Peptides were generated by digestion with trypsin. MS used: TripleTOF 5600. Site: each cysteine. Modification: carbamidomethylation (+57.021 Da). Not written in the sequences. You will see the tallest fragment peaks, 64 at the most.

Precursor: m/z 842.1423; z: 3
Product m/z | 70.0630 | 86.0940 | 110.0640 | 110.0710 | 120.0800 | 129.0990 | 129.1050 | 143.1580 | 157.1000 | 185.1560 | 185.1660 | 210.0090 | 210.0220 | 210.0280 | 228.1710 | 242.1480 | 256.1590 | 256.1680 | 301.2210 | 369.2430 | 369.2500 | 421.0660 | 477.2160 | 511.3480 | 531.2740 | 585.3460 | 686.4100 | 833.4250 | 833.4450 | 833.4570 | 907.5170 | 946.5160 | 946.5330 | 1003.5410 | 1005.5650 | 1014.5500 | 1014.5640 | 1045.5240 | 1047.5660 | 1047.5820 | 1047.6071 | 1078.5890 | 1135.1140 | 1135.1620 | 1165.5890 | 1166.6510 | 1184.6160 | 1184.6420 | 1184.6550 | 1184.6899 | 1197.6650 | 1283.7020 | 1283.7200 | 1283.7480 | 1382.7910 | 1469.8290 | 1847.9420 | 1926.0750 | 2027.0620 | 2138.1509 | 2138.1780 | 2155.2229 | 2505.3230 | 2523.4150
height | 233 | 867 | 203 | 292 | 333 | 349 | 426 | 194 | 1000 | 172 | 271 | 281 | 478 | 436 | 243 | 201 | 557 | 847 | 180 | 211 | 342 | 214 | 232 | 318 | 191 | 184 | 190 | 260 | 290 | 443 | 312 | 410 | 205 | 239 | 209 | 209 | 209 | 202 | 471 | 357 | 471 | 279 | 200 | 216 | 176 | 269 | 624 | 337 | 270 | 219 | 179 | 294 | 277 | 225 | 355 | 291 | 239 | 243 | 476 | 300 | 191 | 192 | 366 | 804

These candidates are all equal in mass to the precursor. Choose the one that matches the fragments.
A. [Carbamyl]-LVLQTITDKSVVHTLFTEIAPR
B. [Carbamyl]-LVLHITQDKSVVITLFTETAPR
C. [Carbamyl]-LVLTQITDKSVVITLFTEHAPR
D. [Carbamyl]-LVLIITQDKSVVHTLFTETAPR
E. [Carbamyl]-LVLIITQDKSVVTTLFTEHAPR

A, [Carbamyl]-LVLQTITDKSVVHTLFTEIAPR. Count the b and y ions that match: 15 for A, 6 for B, 10 for C, 6 for D and 6 for E.

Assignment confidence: strong, 90%
Marked peaks: 157.1000 -> b1; 86.0940 -> imm. L/I; 256.1680 -> b2; 833.4570 -> y7; 1047.5820 -> y9; 1382.7910 -> y12; 369.2500 -> b3; 1184.6420 -> y10; 120.0800 -> imm. F; 2138.1509 -> y19-H2O; 1283.7020 -> y11; 110.0710 -> imm. H; 1469.8290 -> y13; 1078.5890 -> y19^2+; 1184.6550 -> y21^2+; 1166.6510 -> y10-H2O; 228.1710 -> a2; 70.0630 -> imm. P; 1014.5640 -> y18^2+; 1005.5650 -> y18-H2O^2+; 946.5330 -> y8; 242.1480 -> internal LQ; 1135.1140 -> y20^2+; 585.3460 -> y5